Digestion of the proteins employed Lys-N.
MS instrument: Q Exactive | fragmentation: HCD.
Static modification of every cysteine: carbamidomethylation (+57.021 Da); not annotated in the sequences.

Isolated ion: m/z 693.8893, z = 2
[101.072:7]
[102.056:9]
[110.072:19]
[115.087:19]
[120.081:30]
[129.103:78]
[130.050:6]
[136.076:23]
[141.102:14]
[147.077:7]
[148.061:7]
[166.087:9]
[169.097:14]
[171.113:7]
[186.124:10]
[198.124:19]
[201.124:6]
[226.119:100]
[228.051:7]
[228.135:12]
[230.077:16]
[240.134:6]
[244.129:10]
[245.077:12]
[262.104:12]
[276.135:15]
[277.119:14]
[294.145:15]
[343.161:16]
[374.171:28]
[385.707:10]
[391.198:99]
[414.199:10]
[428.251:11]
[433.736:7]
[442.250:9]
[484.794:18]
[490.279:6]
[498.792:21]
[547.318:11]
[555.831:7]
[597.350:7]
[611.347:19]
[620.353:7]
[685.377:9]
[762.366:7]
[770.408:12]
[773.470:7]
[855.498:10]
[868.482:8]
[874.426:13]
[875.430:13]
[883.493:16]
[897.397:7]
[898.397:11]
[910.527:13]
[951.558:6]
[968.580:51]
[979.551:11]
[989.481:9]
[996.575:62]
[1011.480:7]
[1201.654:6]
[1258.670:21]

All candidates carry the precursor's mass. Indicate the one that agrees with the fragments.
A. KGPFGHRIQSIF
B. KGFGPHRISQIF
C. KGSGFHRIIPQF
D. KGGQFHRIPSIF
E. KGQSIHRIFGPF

The answer is C. The number of matched b and y ions is 5 for A, 5 for B, 16 for C, 5 for D and 5 for E.

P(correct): 0.99
Marked peaks: 101.072 imm(Q), 110.072 imm(H), 120.081 imm(F), 166.087 y1, 169.097 b2-NH3, 186.124 b2, 198.124 internal PQ-CO, 226.119 internal PQ, 276.135 y2-H2O, 277.119 y2-NH3, 294.145 y2, 374.171 y3-NH3, 385.707 b7^2, 391.198 y3, 433.736 b8-NH3^2, 442.250 b8^2, 490.279 b9-NH3^2, 498.792 b9^2, 547.318 b10^2, 611.347 b11^2, 685.377 prec-NH3^2, 770.408 b7, 773.470 y6, 855.498 a8, 883.493 b8, 910.527 y7, 968.580 a9, 979.551 b9-NH3, 996.575 b9, 1201.654 y10, 1258.670 y11